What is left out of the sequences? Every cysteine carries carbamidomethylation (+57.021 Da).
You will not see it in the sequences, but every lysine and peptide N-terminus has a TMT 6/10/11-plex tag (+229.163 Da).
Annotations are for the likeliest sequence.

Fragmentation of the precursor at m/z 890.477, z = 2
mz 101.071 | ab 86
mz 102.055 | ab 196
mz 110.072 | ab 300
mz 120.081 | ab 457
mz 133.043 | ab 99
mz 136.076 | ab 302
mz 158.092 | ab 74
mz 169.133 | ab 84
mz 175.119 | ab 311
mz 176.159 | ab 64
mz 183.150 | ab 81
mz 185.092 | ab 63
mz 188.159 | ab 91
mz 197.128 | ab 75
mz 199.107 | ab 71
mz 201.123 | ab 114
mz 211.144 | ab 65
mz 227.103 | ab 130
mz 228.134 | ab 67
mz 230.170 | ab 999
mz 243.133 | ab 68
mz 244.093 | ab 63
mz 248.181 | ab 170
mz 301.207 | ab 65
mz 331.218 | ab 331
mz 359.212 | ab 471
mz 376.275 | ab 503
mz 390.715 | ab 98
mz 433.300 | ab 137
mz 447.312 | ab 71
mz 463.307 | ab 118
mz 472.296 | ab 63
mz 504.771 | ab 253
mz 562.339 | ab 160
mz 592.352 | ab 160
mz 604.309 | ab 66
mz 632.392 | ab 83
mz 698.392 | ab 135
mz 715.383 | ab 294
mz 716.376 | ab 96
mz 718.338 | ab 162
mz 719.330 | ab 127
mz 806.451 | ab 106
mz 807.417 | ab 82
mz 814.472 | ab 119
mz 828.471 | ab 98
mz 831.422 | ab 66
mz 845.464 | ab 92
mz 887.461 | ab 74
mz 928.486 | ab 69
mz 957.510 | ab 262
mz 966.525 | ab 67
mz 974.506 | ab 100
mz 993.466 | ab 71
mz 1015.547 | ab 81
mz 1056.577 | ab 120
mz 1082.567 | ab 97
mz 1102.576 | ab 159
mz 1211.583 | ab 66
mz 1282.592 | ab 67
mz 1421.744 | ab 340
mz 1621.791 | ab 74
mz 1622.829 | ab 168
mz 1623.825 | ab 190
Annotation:
175.119	y1
806.451	y6
1082.567	y8
1421.744	y11
359.212	b1
698.392	b4
845.464	b5
974.506	b6
1102.576	b7
158.092	y1-NH3
331.218	a1
101.071	imm. Q
102.055	imm. E
120.081	imm. F
136.076	imm. Y
230.170	intact tag
Sequence: EPLEFEQYLNLR
P(correct): 0.99
Other candidates: none close
Calculated mass: 1778.9406 Da; Bond coverage: 6 of 11; Taxon: Homo sapiens; Observed mass: 1778.939 Da; Residues whose order the peaks leave open: P2-E4, Y8-L11

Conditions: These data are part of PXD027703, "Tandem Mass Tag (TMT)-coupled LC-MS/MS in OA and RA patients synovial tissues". The sample was prepared from Homo sapiens. Sample conditions: run type: fraction series; material: synovial tissue; mixed groups: rheumatoid arthritis pools and osteoarthritis pools; extract: high pH reversed-phase peptide fraction. The sample was digested using trypsin. Tandem mass spectra were obtained on Q Exactive by means of HCD fragmentation.